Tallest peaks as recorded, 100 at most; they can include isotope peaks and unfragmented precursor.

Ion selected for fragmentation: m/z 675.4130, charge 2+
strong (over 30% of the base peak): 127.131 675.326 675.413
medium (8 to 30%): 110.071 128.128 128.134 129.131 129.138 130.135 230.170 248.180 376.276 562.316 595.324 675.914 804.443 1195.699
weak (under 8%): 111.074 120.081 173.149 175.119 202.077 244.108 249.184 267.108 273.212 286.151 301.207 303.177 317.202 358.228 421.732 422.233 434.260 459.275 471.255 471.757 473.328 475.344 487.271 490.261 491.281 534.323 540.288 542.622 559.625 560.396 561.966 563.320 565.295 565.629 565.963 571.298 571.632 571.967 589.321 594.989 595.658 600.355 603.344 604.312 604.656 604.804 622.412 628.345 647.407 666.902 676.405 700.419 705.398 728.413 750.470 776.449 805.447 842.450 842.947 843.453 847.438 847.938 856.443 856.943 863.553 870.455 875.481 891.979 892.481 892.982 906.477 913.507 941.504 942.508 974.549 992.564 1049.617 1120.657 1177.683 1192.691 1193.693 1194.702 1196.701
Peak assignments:
mz,ion
376.276,y1
475.344,y2
622.412,y3
750.470,y4
863.553,y5
1049.617,y7
301.207,b1
358.228,b2
487.271,b3
600.355,b4
728.413,b5
875.481,b6
974.549,b7
273.212,a1
459.275,a3
700.419,a5
666.902,prec-NH3++
675.413,prec++
120.081,immonium F
230.170,cleaved tag
127.131,reporter
128.128,reporter
128.134,reporter
129.131,reporter
129.138,reporter
130.135,reporter
675.914,prec++ M+1
Best candidate: [TMT6plex]-AGELQFVK[TMT6plex] (confidence 0.99)
PTMs: a TMT 6/10/11-plex tag on the N-terminus and a TMT 6/10/11-plex tag on K8
Elemental formula: C57[13C]8H106N12[15N]2O16
Backbone bonds with an ion: 7 of 7
Observed mass: 1348.811 Da
Cleavage: one end was not made by the enzyme
Order taken from the database: none

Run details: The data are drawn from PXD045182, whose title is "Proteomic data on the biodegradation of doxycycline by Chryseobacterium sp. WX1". The sample originates from Chryseobacterium sp. P567. Proteolysis was carried out with trypsin. Fragmentation: HCD; instrument: Orbitrap Exploris 480.